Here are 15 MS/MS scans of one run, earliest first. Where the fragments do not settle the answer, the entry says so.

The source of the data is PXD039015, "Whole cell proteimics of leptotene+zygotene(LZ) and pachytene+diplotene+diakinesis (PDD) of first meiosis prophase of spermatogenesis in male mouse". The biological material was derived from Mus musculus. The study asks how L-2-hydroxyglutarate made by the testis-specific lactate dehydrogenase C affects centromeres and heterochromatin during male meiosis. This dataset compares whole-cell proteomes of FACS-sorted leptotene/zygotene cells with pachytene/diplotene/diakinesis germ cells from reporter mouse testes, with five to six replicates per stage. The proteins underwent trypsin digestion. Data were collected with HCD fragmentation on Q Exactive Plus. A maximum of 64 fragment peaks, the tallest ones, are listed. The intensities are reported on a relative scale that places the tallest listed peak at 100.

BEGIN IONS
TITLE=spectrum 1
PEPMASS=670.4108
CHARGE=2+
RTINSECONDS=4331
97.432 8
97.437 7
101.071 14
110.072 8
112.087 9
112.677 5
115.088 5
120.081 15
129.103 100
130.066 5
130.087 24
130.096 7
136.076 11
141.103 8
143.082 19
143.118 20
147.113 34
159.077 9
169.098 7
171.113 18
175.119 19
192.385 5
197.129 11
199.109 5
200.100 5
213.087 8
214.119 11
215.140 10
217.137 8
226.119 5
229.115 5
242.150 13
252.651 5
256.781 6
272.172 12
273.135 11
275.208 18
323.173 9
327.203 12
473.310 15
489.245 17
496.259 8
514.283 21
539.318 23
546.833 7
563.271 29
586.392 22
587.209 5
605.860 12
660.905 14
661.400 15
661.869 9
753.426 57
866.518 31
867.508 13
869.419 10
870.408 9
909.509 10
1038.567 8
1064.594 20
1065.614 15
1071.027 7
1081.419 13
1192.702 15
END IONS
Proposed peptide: GIITRPDLPTKK at M+1
Confidence: likely
Could also be: none
Fragment matches: 112.087 -> immonium R-NH3 | 129.103 -> y1-H2O | 130.087 -> y1-NH3 | 143.118 -> a2 | 147.113 -> y1 | 171.113 -> b2 | 275.208 -> y2 | 327.203 -> int PTK | 473.310 -> y4 | 586.392 -> y5 | 660.905 -> p-H2O^2+ | 661.400 -> p-NH3^2+ | 753.426 -> b7 | 866.518 -> b8 | 1192.702 -> b11

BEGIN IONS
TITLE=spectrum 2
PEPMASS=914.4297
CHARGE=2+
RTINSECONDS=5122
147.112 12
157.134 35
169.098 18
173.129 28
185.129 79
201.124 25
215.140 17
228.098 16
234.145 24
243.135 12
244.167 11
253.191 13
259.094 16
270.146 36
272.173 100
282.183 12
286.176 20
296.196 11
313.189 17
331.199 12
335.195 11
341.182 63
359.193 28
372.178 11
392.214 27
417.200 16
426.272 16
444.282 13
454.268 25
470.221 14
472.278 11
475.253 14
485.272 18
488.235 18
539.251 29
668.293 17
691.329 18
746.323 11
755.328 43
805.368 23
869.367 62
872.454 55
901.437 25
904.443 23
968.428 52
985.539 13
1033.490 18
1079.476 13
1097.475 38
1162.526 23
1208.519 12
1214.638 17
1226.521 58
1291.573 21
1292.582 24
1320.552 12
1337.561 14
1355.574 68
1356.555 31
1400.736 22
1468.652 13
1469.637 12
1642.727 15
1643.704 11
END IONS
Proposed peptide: IASSLEEEVNSEM[Oxidation]GTSK at M+1
Confidence: near certain
Could also be: none
Theoretical neutral mass: 1825.8251 Da
Organism: Mus musculus
Fragment matches: 147.112 -> y1 | 157.134 -> a2 | 173.129 -> int SL-CO | 185.129 -> b2 | 201.124 -> int SL | 215.140 -> int LE-CO | 234.145 -> y2 | 243.135 -> int LE | 244.167 -> a3 | 259.094 -> int EE | 331.199 -> a4 | 335.195 -> y3 | 341.182 -> b4-H2O | 359.193 -> b4 | 372.178 -> int LEE | 392.214 -> y4 | 417.200 -> int SSLE | 444.282 -> a5 | 454.268 -> b5-H2O | 472.278 -> b5 | 475.253 -> y5-CH4SO | 539.251 -> y5 | 668.293 -> y6 | 691.329 -> y7-CH4SO | 755.328 -> y7 | 805.368 -> y8-CH4SO | 869.367 -> y8 | 904.443 -> y9-CH4SO | 968.428 -> y9 | 1079.476 -> y10-H2O | 1097.475 -> y10 | 1162.526 -> y11-CH4SO | 1208.519 -> y11-H2O | 1226.521 -> y11 | 1291.573 -> y12-CH4SO | 1292.582 -> y12-CH4SO iso1 | 1337.561 -> y12-H2O | 1355.574 -> y12 | 1468.652 -> y13 | 1642.727 -> y15

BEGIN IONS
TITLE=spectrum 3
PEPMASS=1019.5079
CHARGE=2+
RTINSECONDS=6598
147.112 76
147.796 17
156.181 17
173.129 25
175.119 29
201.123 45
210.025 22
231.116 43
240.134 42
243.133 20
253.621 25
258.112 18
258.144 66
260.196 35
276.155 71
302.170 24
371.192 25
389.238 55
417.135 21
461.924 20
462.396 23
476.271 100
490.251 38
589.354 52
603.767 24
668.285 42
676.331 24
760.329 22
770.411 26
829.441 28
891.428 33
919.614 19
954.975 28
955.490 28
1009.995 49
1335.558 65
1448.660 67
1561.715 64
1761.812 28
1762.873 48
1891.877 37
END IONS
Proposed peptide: EFRETVEEGEEIISLEK at M+1
Confidence: near certain
Could also be: none
Theoretical neutral mass: 2035.9950 Da
Organism: Mus musculus
Fragment matches: 147.112 -> y1 | 173.129 -> int TV-CO | 201.123 -> int TV | 243.133 -> int EI | 258.144 -> y2-H2O | 276.155 -> y2 | 389.238 -> y3 | 476.271 -> y4 | 589.354 -> y5 | 603.767 -> b10^2+ | 668.285 -> b11^2+ | 891.428 -> b7 | 1009.995 -> p-H2O^2+ | 1335.558 -> b11 | 1448.660 -> b12 | 1561.715 -> b13

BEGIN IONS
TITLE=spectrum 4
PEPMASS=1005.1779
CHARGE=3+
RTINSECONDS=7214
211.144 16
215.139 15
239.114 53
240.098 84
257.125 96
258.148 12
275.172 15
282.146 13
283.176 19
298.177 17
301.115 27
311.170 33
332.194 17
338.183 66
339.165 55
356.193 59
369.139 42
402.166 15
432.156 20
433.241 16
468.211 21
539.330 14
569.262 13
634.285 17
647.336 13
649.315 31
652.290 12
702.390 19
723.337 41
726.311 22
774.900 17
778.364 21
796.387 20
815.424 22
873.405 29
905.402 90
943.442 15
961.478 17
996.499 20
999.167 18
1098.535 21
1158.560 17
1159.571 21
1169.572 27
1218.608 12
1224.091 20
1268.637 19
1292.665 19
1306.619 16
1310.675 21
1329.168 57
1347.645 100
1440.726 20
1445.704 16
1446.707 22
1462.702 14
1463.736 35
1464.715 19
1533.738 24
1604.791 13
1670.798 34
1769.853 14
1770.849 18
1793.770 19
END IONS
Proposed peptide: QQVPLSTATVSMVHSVPELMVSSEQAEK at M+1
Confidence: very likely
Could also be: none
Theoretical neutral mass: 3011.4944 Da
Organism: Mus musculus
Fragment matches: 211.144 -> int PL | 239.114 -> b2-H2O | 240.098 -> b2-NH3 | 257.125 -> b2 | 258.148 -> y2-H2O | 298.177 -> int PLS | 338.183 -> b3-H2O | 339.165 -> b3-NH3 | 356.193 -> b3 | 774.900 -> b15-H2O^2+ | 778.364 -> y7 | 999.167 -> p-NH3^3+ | 1224.091 -> y23^2+ | 1329.168 -> y25^2+ | 1347.645 -> y12 | 1446.707 -> y13 | 1533.738 -> y14 | 1670.798 -> y15 | 1769.853 -> y16 | 1770.849 -> y16 iso1

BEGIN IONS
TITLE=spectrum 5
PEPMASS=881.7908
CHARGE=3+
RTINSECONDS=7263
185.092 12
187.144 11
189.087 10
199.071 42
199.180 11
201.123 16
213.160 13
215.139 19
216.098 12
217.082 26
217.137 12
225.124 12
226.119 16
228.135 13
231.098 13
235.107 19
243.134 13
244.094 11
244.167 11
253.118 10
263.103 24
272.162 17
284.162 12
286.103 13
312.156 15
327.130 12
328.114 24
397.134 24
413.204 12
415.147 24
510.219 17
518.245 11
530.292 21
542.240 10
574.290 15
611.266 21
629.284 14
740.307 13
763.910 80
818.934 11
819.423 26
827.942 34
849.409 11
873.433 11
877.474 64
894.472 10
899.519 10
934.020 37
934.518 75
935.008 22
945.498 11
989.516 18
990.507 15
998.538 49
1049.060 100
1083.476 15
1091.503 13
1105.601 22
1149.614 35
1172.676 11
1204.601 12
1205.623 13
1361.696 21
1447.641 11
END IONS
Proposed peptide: ESESLTELVQPEIQPQEFLNRR at M+1
Confidence: very likely
Could also be: none
Theoretical neutral mass: 2641.3348 Da
Organism: Mus musculus
Fragment matches: 187.144 -> int LT-CO | 189.087 -> a2 | 199.071 -> b2-H2O | 201.123 -> int SL | 213.160 -> int LV | 215.139 -> int LT | 217.082 -> b2 | 225.124 -> int EL-H2O | 226.119 -> int QP | 228.135 -> int VQ | 231.098 -> int TE | 243.134 -> int EL | 328.114 -> b3-H2O | 415.147 -> b4-H2O | 530.292 -> y8^2+ | 629.284 -> b6-H2O | 763.910 -> y12^2+ | 818.934 -> y13-H2O^2+ | 819.423 -> y13-NH3^2+ | 827.942 -> y13^2+ | 877.474 -> y14^2+ | 934.020 -> y15^2+ | 934.518 -> y15^2+ iso1 | 945.498 -> y7-NH3 | 998.538 -> y16^2+ | 1049.060 -> y17^2+ | 1105.601 -> y18^2+

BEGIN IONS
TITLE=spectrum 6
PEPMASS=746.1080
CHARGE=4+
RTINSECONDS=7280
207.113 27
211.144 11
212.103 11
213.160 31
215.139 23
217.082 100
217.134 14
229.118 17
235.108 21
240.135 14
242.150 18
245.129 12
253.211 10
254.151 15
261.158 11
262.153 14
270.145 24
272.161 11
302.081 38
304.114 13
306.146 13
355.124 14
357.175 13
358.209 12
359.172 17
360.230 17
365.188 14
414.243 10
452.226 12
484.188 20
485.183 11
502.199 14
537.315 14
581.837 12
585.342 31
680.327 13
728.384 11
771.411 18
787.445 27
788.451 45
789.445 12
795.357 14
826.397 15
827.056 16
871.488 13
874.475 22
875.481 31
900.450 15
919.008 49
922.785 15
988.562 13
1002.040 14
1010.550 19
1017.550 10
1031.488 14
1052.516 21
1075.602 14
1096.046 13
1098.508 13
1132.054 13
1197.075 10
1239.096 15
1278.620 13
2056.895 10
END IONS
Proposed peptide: SESSLSEASGLFYKEEALEKDLSDMSK at M+1
Confidence: toss-up
Could also be: none
Fragment matches: 217.082 -> b2 | 304.114 -> b3 | 365.188 -> y3 | 680.327 -> y6 | 795.357 -> y7 | 826.397 -> y22^3+ | 1239.096 -> y22^2+

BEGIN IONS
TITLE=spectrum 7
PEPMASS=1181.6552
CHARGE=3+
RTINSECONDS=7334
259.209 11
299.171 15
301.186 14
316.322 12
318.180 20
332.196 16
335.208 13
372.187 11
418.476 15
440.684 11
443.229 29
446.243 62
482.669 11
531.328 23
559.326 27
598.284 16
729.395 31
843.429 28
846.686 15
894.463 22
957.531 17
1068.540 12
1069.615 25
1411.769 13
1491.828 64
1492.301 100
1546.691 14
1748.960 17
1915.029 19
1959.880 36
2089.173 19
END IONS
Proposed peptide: FAVQIPPSQSTPAKPAPAATAVQNVLINPSMIGPK at M+2
Confidence: long shot
Could also be: FAVQIPPSQSTPAKPAPAATAVQN[Deamidated]VLINPSMIGPK at M+1 - long shot; FAVQIPPSQSTPAKPAPAATAVQ[Deamidated]NVLINPSMIGPK at M+1 - long shot
A deamidated peptide is hard to tell from a heavier isotope of the unmodified one.
Fragment matches (best match): 299.171 -> int AVQ | 301.186 -> y3 | 318.180 -> b3 | 446.243 -> b4 | 531.328 -> a5 | 559.326 -> b5 | 598.284 -> int PPSQST | 729.395 -> y7 | 843.429 -> y8 | 1069.615 -> y10 | 1491.828 -> y30^2+ | 2089.173 -> y21

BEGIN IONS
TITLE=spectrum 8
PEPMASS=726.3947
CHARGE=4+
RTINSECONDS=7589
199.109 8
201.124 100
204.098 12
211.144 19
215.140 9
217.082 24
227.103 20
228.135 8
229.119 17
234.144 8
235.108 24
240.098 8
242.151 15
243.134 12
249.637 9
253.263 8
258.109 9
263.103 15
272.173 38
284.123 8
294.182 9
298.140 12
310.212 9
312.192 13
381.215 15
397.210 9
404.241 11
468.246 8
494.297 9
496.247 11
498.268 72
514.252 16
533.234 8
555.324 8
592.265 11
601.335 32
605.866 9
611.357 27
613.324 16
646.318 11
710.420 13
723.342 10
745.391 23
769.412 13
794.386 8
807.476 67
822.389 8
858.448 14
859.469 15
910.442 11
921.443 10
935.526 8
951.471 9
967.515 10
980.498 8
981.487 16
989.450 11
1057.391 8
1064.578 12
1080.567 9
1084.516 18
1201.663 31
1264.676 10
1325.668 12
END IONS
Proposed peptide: TPESVVSTGPELQPLTSIEQPVIPEPR at M+2
Confidence: near certain
Could also be: none
Theoretical neutral mass: 2899.5179 Da
Organism: Mus musculus
Fragment matches: 199.109 -> b2 | 249.637 -> y4^2+ | 272.173 -> y2 | 284.123 -> int GPE | 294.182 -> int PLT-H2O | 310.212 -> int PVI | 312.192 -> int PLT | 397.210 -> int GPEL | 404.241 -> y7^2+ | 468.246 -> int PELQ | 496.247 -> b5-H2O | 498.268 -> y4 | 514.252 -> b5 | 611.357 -> y5 | 613.324 -> b6 | 710.420 -> y6 | 807.476 -> y7 | 935.526 -> y8 | 967.515 -> p^3+ | 1064.578 -> y9 | 1084.516 -> b11 | 1264.676 -> y11 | 1325.668 -> b13

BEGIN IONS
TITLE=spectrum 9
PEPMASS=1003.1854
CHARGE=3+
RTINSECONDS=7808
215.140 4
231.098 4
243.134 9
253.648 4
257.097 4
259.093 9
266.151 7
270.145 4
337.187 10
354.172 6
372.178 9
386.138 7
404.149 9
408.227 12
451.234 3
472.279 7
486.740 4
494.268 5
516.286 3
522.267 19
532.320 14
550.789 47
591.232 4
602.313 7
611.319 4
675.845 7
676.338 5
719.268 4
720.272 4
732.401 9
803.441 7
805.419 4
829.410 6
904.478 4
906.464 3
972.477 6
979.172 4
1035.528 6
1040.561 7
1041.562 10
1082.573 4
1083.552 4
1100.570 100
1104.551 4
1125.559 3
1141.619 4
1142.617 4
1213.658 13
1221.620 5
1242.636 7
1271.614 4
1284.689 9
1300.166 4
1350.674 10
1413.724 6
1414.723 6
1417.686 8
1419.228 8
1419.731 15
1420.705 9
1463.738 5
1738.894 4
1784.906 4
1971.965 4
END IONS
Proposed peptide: APPAANPLATMSVELEEALPPTSADGTARK at M+2
Confidence: very likely
Could also be: none
Theoretical neutral mass: 3004.5176 Da
Organism: Mus musculus
Fragment matches: 215.140 -> int EL-CO | 231.098 -> int EE-CO | 243.134 -> int EL | 259.093 -> int EE | 266.151 -> b3 | 337.187 -> b4 | 372.178 -> int ELE | 408.227 -> b5 | 522.267 -> b6 | 532.320 -> y5 | 550.789 -> y11^2+ | 732.401 -> b8 | 803.441 -> b9 | 805.419 -> y8 | 906.464 -> y9 | 1035.528 -> b11 | 1083.552 -> y11-NH3 | 1100.570 -> y11 | 1104.551 -> b12-H2O | 1213.658 -> y12 | 1221.620 -> b13 | 1242.636 -> y24^2+ | 1284.689 -> y13 | 1350.674 -> b14 | 1413.724 -> y14 | 1414.723 -> y14 iso1 | 1419.228 -> y28^2+ | 1419.731 -> y28^2+ iso1 | 1784.906 -> y17

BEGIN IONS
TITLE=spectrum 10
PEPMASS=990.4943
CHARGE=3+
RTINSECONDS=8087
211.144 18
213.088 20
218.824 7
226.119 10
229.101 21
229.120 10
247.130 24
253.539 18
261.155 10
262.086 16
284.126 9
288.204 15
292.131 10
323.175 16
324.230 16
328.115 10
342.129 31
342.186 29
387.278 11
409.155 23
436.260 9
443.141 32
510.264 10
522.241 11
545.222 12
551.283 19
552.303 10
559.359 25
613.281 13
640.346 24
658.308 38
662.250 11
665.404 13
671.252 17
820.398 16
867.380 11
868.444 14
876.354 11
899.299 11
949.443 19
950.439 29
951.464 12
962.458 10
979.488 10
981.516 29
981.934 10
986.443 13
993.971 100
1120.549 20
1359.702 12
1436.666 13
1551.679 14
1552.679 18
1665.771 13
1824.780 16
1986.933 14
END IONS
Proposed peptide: MGQPMLPILPPQLDSNDSETEDATVLR at M+2
Confidence: very likely
Could also be: none
Theoretical neutral mass: 2966.4365 Da
Organism: Mus musculus
Fragment matches: 288.204 -> y2 | 323.175 -> int PPQ | 324.230 -> int LPI | 342.186 -> int PML | 436.260 -> int LPPQ | 545.222 -> b5 | 551.283 -> int PPQLD | 559.359 -> y5 | 658.308 -> b6 | 665.404 -> int PMLPIL | 868.444 -> b8 | 993.971 -> y18^2+ | 1120.549 -> y10 | 1436.666 -> y13 | 1551.679 -> y14 | 1552.679 -> y14 iso1 | 1986.933 -> y18

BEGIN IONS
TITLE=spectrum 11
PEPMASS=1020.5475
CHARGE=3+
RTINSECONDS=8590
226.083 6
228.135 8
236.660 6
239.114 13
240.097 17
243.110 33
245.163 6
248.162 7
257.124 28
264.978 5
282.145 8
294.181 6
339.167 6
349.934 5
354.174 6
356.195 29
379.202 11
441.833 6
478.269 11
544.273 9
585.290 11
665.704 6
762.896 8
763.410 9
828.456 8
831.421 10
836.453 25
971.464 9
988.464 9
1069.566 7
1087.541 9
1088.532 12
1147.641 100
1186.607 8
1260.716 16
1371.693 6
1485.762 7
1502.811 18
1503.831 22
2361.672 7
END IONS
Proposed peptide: QQPPSTTTFVLN[Deamidated]QINQLPTLGSTIVMTK at M+1
Confidence: toss-up
Could also be: QQPPSTTTFVLNQIN[Deamidated]QLPTLGSTIVMTK at M+1 - long shot; QQPPSTTTFVLNQINQLPTLGSTIVMTK at M+2 - long shot; QQPPSTTTFVLNQ[Deamidated]INQLPTLGSTIVMTK at M+1 - long shot
A deamidated peptide is hard to tell from a heavier isotope of the unmodified one.
Fragment matches (best match): 228.135 -> int IN | 239.114 -> b2-H2O | 240.097 -> b2-NH3 | 243.110 -> int NQ | 248.162 -> y2 | 257.124 -> b2 | 282.145 -> int PPS | 354.174 -> b3 | 356.195 -> int QIN | 379.202 -> y3 | 478.269 -> y4 | 585.290 -> int PPSTTT | 836.453 -> y8 | 971.464 -> b9-NH3 | 988.464 -> b9 | 1087.541 -> b10 | 1147.641 -> y11 | 1260.716 -> y12 | 1502.811 -> y14

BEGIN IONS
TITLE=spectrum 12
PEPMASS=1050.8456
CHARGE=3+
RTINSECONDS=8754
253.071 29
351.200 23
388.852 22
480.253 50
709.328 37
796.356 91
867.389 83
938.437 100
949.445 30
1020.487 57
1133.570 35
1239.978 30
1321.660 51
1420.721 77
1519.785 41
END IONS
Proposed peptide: GSLSGSNAGITSIEFDSAGAYLLAASNDFASR at M+1
Confidence: toss-up
Could also be: none
Fragment matches: 480.253 -> y4 | 709.328 -> y6 | 796.356 -> y7 | 867.389 -> y8 | 938.437 -> y9

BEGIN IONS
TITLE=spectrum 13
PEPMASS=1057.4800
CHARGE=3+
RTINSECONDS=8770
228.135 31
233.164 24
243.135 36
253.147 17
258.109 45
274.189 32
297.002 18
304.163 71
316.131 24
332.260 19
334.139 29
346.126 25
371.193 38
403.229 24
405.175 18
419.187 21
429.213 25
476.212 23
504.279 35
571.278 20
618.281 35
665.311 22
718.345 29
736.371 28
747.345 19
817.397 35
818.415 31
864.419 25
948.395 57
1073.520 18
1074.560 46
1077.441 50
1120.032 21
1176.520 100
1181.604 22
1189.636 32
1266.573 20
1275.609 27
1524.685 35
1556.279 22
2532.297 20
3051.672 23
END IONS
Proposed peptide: QELSTSYQELSEELEQVVENSEQADER at M+1
Confidence: toss-up
Could also be: QELSTSYQELSEELEQ[Deamidated]VVENSEQADER - long shot; QELSTSYQ[Deamidated]ELSEELEQVVENSEQADER - long shot
A deamidated peptide is hard to tell from a heavier isotope of the unmodified one.
Organism: Mus musculus
Fragment matches (best match): 258.109 -> b2 | 304.163 -> y2 | 346.126 -> int SEE | 371.193 -> b3 | 419.187 -> y3 | 618.281 -> y5 | 948.395 -> y8 | 1077.441 -> y9 | 1176.520 -> y10 | 1266.573 -> b11 | 1524.685 -> b13

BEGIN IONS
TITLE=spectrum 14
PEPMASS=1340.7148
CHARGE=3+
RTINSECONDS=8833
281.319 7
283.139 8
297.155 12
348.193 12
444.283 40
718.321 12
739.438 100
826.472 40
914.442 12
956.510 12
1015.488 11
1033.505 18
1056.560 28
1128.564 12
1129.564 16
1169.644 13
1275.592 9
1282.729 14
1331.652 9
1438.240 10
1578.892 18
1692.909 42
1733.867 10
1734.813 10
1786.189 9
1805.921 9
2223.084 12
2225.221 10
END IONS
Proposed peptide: LTGGGSNMTLTLPLNNLVNTSDIGGPAQLLTESPPTPLSK at M+1
Confidence: likely
Could also be: none
Fragment matches: 283.139 -> int GGPA | 297.155 -> int PAQ | 444.283 -> y4 | 718.321 -> b8 | 739.438 -> y7 | 826.472 -> y8 | 914.442 -> b10-H2O | 1015.488 -> b11-H2O | 1033.505 -> b11 | 1056.560 -> y10 | 1129.564 -> b12-NH3 | 1169.644 -> y11 | 1282.729 -> y12 | 1692.909 -> y17

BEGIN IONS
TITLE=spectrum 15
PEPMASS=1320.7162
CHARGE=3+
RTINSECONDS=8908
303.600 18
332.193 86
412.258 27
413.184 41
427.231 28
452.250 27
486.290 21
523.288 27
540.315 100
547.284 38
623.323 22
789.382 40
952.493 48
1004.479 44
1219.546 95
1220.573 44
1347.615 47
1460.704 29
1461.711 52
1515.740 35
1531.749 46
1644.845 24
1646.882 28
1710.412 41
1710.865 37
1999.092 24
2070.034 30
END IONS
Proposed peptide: QGLLGAPPAM[Oxidation]PLLSGPALSTALLQLALQSQSQNQSQGQK at M+2
Confidence: very likely
Could also be: none
Theoretical neutral mass: 3957.0994 Da
Fragment matches: 332.193 -> y3 | 412.258 -> b4 | 413.184 -> int PPAM[Oxidation] | 452.250 -> b5-NH3 | 523.288 -> b6-NH3 | 540.315 -> b6 | 547.284 -> y5 | 623.323 -> int PPAM[Oxidation]PL | 789.382 -> y7 | 952.493 -> b10 | 1004.479 -> y9 | 1219.546 -> y11 | 1347.615 -> y12 | 1460.704 -> y13 | 1461.711 -> y13 iso1 | 1531.749 -> y14 | 1644.845 -> y15 | 1999.092 -> y18